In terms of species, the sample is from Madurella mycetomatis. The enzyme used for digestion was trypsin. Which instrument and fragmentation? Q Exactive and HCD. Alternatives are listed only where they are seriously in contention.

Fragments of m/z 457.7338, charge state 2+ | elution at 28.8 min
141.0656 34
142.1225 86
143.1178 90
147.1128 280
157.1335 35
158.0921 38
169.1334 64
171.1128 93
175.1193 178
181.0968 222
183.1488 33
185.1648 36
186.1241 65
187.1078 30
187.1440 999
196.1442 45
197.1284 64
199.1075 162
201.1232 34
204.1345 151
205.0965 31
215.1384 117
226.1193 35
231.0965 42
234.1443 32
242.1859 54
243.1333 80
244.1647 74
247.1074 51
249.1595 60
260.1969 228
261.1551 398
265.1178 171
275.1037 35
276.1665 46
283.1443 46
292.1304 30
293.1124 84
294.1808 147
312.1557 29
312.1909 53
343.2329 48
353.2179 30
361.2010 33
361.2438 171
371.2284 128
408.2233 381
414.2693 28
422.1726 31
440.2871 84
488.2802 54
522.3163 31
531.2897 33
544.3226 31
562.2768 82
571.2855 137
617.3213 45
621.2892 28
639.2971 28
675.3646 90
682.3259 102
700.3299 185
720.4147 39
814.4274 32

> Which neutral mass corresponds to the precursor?
It comes to 913.453 Da, via (m/z − 1.00728) × 2.

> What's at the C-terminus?
K (lysine).

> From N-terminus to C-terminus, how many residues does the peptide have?
8 amino acid residues.

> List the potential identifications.
TIEYFGGK, 99%

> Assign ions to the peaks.
187.1440 -> a_2, 261.1551 -> y_3, 408.2233 -> y_4, 147.1128 -> y_1, 700.3299 -> y_6, 265.1178 -> EY-CO internal, 204.1345 -> y_2, 571.2855 -> y_5, 215.1384 -> b_2, 293.1124 -> EY internal, 243.1333 -> IE internal, 186.1241 -> y_2-H2O, 197.1284 -> b_2-H2O, 275.1037 -> EY-H2O internal, 205.0965 -> FG internal, 187.1078 -> y_2-NH3